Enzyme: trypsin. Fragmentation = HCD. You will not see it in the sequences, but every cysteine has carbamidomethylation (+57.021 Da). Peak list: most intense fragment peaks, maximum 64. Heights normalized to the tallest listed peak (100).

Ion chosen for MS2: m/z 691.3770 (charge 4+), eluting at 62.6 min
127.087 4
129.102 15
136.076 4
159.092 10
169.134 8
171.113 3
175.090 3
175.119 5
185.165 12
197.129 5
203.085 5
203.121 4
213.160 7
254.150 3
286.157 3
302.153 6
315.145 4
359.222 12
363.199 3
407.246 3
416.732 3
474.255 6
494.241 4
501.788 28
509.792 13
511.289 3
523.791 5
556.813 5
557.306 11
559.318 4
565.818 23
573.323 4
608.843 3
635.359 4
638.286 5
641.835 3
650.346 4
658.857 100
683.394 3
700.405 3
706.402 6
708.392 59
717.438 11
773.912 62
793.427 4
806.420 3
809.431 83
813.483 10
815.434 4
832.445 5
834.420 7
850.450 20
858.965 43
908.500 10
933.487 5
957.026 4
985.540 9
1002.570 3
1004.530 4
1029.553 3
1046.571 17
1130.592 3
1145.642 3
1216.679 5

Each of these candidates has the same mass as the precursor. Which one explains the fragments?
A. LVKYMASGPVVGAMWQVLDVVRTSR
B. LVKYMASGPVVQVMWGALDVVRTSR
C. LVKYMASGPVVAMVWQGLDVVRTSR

Pick C, LVKYMASGPVVAMVWQGLDVVRTSR.

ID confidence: very strong, 99%
Fragment ions:
mz,ion
136.076,immonium Y
159.092,immonium W
169.134,internal PV-CO
171.113,internal VA
175.090,internal MA-CO
175.119,y1
185.165,a2
197.129,internal PV
203.085,internal MA
213.160,b2
254.150,internal GPV
286.157,internal VW
302.153,internal VAM
315.145,internal WQ
359.222,y6^2
363.199,y3
416.732,y7^2
474.255,b9^2
494.241,internal KYMA
501.788,y9^2
523.791,b10^2
556.813,y10-H2O^2
557.306,y10-NH3^2
565.818,y10^2
573.323,b11^2
608.843,b12^2
635.359,b5
650.346,y11-NH3^2
658.857,y11^2
700.405,y6-NH3
706.402,b6
708.392,y12^2
717.438,y6
773.912,y13^2
793.427,b7
809.431,y14^2
815.434,y7-NH3
832.445,b8-H2O
850.450,b8
858.965,y15^2
908.500,y16^2
957.026,y17^2
985.540,y18^2
1002.570,y9
1029.553,b10-NH3
1046.571,b10
1145.642,b11
1216.679,b12